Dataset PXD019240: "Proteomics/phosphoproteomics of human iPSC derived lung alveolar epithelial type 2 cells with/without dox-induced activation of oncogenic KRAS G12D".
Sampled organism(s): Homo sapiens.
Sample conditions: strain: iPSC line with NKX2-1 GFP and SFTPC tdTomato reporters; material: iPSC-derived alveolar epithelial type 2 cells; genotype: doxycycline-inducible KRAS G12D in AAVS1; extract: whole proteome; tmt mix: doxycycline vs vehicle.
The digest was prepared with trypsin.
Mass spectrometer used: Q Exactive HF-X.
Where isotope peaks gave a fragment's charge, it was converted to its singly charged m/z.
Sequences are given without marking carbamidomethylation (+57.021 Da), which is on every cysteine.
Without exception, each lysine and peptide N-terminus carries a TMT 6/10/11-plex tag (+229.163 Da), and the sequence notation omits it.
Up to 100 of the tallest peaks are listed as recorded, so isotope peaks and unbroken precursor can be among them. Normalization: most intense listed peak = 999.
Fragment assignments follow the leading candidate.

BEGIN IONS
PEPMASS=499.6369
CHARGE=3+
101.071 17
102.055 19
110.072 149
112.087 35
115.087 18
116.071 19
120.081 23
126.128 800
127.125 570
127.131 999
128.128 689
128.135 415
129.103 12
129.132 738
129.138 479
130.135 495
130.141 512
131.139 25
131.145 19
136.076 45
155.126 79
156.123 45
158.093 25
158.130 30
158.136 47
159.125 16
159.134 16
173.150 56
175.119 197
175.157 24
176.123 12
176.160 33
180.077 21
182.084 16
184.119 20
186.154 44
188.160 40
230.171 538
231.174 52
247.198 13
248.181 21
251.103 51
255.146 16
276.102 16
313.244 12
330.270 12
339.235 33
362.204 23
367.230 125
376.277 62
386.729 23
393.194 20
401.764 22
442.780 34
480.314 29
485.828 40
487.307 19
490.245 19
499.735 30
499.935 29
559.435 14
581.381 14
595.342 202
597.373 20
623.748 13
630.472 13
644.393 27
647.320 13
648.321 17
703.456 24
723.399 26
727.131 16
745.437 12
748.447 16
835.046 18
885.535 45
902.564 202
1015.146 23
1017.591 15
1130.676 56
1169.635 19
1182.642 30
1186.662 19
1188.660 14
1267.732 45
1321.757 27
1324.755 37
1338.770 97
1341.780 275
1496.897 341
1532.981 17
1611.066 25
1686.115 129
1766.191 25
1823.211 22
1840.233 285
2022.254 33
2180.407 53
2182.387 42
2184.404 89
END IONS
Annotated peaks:
Q immonium	101.071
E immonium	102.055
H immonium	110.072
R-NH3 immonium	112.087
reporter ion	126.128
reporter ion	127.125
reporter ion	127.131
reporter ion	128.128
reporter ion	128.135
reporter ion	129.132
reporter ion	129.138
reporter ion	130.135
reporter ion	130.141
reporter ion	131.139
reporter ion	131.145
y1-NH3	158.093
y1	175.119
y1 isotope	176.123
b1++	184.119
whole tag	230.171
whole tag isotope	231.174
a1	339.235
b4++	362.204
b1	367.230
y5-H2O++	442.780
b2	480.314
b3	595.342
b6++	597.373
y3-NH3	644.393
b4	723.399
y5-NH3	885.535
y5	902.564
y6	1017.591
y7	1130.676
parent	1496.897
Suggested sequence: HIDQLKER (99%)
Mods: only the fixed ones | Matched intensity: 76% | Backbone bonds with an ion: 6 of 7 | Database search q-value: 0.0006 | Protein match: DNA-directed RNA polymerase II subunit RPB2 (POLR2B, P30876) | Species: Homo sapiens